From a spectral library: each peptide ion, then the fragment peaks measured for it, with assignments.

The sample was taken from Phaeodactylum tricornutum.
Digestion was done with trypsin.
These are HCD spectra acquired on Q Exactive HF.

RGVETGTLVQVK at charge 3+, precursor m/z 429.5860
101.071 17 imm(Q)
102.056 17 imm(E)
117.066 6
120.081 22
129.102 74 y1-H2O
130.086 23 y1-NH3
131.081 15
136.076 23
143.118 62
145.060 6
147.113 33 y1
149.045 6
158.092 7
159.076 14
167.055 16
169.133 28
171.113 29
171.149 13
175.119 57
183.112 12
185.164 6
187.144 53
198.087 6
200.139 20
201.123 6
208.953 23
213.087 12
215.138 21
228.134 85
230.115 29
233.132 27
246.182 17 y2
254.150 12
258.149 7
285.203 20 a3
288.203 12
310.176 6
313.198 20 b3
313.230 6
341.218 12
356.231 13 y3-H2O
357.214 13 y3-NH3
358.208 7
359.028 79
374.239 13 y3
384.719 14
401.214 16
401.286 39
414.244 15 a4
442.238 33 b4
473.309 27 y4
500.355 28
515.293 100
585.333 15
600.323 27
601.403 15
643.336 22
673.357 12
683.339 11 b7-H2O
685.400 26
698.422 7
715.446 16
726.439 6
756.429 12
P(correct): 99%

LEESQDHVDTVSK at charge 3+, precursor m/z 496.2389
101.071 6 imm(Q)
102.055 28 imm(E)
110.071 35 imm(H)
112.087 5
115.087 6
127.086 16
128.071 4
129.067 6
129.102 100 y1-H2O
130.086 32 y1-NH3
136.076 9
141.065 4
141.102 5
143.116 5
147.113 41 y1
175.119 16
183.112 3 int. TV-H2O
189.087 7
190.767 3
198.086 5
199.108 6
201.123 16 int. TV
206.070 3
210.405 5
211.108 5
212.104 4
215.139 50 a2
216.135 8 y2-H2O
226.118 5
229.119 7
234.145 49 y2
243.134 19 b2
302.192 7
318.176 5
327.129 4
393.210 5 y7++
417.246 4
434.261 6 y4
447.847 4
549.283 8 y5
567.259 5
622.788 4 y11++
708.256 5
900.438 5 y8
P(correct): 99%

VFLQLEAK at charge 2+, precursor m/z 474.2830
101.071 10 imm(Q)
103.055 4
109.065 3
110.072 16
111.081 3
115.076 3
120.081 100 imm(F)
123.080 11
127.086 3
129.102 13 y1-H2O
130.065 4
130.086 5 y1-NH3
136.076 6
139.075 3
143.118 6
147.113 6 y1
161.040 4
167.093 4
169.086 4
172.108 4
175.119 13
181.084 4
185.165 5
195.087 12
197.080 3
215.139 4
217.096 4
218.150 10 y2
219.149 18 a2
226.119 12
231.044 3
231.113 4
232.139 4
235.108 11
239.113 18
242.149 13
255.120 5
261.163 3
272.168 3
302.200 8
310.176 5
313.164 3
324.137 3
341.156 12
355.157 12
369.669 5
383.667 35
426.212 5
428.260 18
440.206 4
460.275 5 y4
471.198 3
528.222 4
535.294 5
536.287 4
572.243 4
575.326 17
613.306 3
623.313 4
641.294 3
701.417 4 y6
704.372 10
766.326 9
848.494 3 y7
P(correct): 99%

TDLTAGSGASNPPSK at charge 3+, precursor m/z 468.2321
101.071 16
102.055 21
110.072 57
112.087 14
119.049 12
126.055 18
127.087 30
129.066 17
129.102 79 y1-H2O
130.087 28 y1-NH3
131.082 6
136.076 100
141.066 15
145.061 5
145.097 15
147.113 37 y1
153.066 29
158.092 14
159.076 13
166.087 15
169.098 6
171.077 22
173.093 6
175.119 71
181.097 18
183.113 27
187.071 17
189.087 15 a2
197.128 6
198.088 6
201.123 16
202.082 6 int. GSG
205.061 6
209.092 10
215.138 12
217.082 19 b2
218.150 12
225.098 13
226.119 15
234.145 13 y2
240.135 6
244.165 22
253.093 15
290.146 6
300.155 11
331.197 19 y3
338.182 6
373.218 6
402.247 11
407.711 15
410.241 11 y4-H2O
413.207 6 b4-H2O
418.191 6
428.251 91 y4
431.211 6 b4
487.261 11
532.273 5
542.293 7 y5
558.259 21
577.266 7
600.344 13
629.323 19 y6
643.295 36
707.294 7
P(correct): 99%

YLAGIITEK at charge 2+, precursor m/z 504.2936
102.055 5 imm(E)
109.067 6
110.071 8
120.081 37
123.081 9
128.107 20
129.102 19 y1-H2O
129.379 5
136.076 100 imm(Y)
145.817 4
147.113 6 y1
149.046 5
167.055 30
174.056 5
175.119 11
185.165 8
192.749 5
199.180 6
201.125 5
210.469 6
242.150 5 int. LAG
244.166 5
249.160 25 a2
258.146 8 y2-H2O
277.153 5 b2
288.206 5
299.061 44
302.190 10 y5++
322.186 5 y6-NH3++
345.975 5
377.203 7 y3
400.983 6
415.038 6
418.993 19
447.193 6
490.280 6 y4
579.322 6
607.766 5
660.384 6 y6
731.429 10 y7
874.793 5
P(correct): 99%